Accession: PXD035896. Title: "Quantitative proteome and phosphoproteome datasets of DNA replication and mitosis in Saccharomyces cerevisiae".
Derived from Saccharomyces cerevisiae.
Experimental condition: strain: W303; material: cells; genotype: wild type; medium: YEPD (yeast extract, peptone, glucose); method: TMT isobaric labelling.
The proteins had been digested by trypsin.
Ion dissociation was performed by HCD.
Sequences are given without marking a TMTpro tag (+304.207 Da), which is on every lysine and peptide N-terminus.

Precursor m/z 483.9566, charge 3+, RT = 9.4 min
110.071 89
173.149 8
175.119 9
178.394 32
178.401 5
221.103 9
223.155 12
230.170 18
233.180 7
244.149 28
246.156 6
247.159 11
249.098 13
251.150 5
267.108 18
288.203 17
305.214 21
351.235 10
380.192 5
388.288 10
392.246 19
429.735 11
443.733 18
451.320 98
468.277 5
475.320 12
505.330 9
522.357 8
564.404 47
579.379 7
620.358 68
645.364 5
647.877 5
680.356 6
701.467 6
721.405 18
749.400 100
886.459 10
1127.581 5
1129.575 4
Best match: SIDEHIK
Estimated probability: 0.99
Intensity explained: 71% | Bond coverage: 6 of 6 | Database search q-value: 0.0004 | From protein: Glucan 1,3-beta-glucosidase I/II (EXG1, P23776) | Protein positions: 308-314 | Organism: Saccharomyces cerevisiae | Precursor neutral mass: 1448.848 Da
Explained peaks:
749.400,b4
451.320,y1
110.071,immonium H
620.358,b3
564.404,y2
305.214,whole tag
392.246,b1
443.733,b5^2
721.405,a4
267.108,internal-EH
249.098,internal-EH-H2O
223.155,internal-HI-CO
351.235,y3^2
886.459,b5
505.330,b2
701.467,y3
251.150,internal-HI
380.192,internal-EHI